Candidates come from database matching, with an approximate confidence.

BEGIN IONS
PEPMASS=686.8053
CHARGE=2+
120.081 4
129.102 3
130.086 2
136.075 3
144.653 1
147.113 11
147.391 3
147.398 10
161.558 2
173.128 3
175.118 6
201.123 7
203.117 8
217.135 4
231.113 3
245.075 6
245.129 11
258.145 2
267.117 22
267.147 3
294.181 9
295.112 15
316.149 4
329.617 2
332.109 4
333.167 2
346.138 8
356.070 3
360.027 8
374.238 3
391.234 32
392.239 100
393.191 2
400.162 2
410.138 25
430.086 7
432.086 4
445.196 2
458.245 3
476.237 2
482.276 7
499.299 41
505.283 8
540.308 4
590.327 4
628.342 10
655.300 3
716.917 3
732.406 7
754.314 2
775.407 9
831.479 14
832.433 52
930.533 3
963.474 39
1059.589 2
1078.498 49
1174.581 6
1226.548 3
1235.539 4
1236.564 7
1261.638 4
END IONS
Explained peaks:
- immonium F, 120.081
- y1, 175.118
- b2-CH4SO, 231.113
- a2, 267.117
- b2, 295.112
- b3-CH4SO, 346.138
- b3, 410.138
- y4-NH3, 482.276
- y4, 499.299
- y5, 628.342
- y6, 775.407
- y7, 832.433
- y8, 963.474
- y9, 1078.498
Peptide call: M[+15.9949]FDMGFEPQVR (prob. 99%)
Modifications: oxidation on M1 | Molecular formula: C60H89N15O18S2 | Theoretical neutral mass: 1371.5951 Da | Intensity explained: 46% | Neutral mass: 1371.596 Da | Residues whose order the peaks leave open: M1-F2, P8-V10

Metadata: The study's record names Spodoptera frugiperda and Trichoplusia ni. Conditions of this sample: strain: High Five; material: cells; extract: tryptic peptides, high pH reversed-phase prefractionated; method: MaxQuant Andromeda peak list, HCD FTMS. The protease used was trypsin. Fragments with a clear isotope pattern were recalculated as singly charged ions.